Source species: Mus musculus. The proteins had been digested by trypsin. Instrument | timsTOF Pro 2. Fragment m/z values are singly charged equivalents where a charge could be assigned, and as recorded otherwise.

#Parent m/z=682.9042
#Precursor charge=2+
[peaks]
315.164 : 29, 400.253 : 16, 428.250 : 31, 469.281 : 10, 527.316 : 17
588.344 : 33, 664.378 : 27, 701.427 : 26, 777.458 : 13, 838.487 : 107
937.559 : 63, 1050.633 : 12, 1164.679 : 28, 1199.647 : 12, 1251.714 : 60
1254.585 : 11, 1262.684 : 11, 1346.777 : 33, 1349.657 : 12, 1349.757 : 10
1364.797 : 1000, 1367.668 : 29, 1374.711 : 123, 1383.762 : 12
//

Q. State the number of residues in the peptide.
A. Residue count: 12.

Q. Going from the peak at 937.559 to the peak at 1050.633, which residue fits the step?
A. A gap of 113.074 fits leucine or isoleucine (L/I), residue mass 113.084.

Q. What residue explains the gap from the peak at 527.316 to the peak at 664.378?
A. The step is 137.062; histidine (H) has residue mass 137.059 and matches it.

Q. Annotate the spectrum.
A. 315.164 b3+, 400.253 a4+, 428.250 b4+, 469.281 y8++, 527.316 b5+, 588.344 y5+, 664.378 b6+, 701.427 y6+, 777.458 b7+, 838.487 y7+, 937.559 y8+, 1050.633 y9+, 1164.679 y10+, 1251.714 y11+, 1364.797 p+

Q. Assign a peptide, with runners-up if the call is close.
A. ISNIVHISNLVR, probability 99%